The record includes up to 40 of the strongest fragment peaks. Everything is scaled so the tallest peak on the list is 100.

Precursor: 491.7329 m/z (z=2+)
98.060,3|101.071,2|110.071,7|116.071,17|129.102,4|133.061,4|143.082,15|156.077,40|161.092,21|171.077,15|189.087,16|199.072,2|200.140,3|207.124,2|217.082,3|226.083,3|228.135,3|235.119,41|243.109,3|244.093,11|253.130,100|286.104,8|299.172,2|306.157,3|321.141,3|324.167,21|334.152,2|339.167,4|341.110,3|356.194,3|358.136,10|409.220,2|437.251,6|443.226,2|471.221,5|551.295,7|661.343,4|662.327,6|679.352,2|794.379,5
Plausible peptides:
1) STDQNLAPH	99%
Mods: none; Mass error: -0.3 ppm; Bonds covered: 7 of 8; Termini: one end was not made by the enzyme; Residues the ladder does not order: S1-T2
Fragment annotation: 101.071 [imm(Q)] | 110.071 [imm(H)] | 156.077 [y1] | 161.092 [a2] | 171.077 [b2-H2O] | 189.087 [b2] | 199.072 [int TD-H2O] | 200.140 [int NL-CO] | 217.082 [int TD] | 228.135 [int NL] | 235.119 [y2-H2O] | 243.109 [int QN] | 244.093 [int DQ] | 253.130 [y2] | 286.104 [b3-H2O] | 299.172 [int NLA] | 306.157 [y3-H2O] | 324.167 [y3] | 356.194 [int QNL] | 358.136 [int DQN] | 437.251 [y4] | 471.221 [int DQNL] | 551.295 [y5] | 662.327 [y6-NH3] | 679.352 [y6] | 794.379 [y7]

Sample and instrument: Species sampled: Caenorhabditis elegans. Digested with chymotrypsin.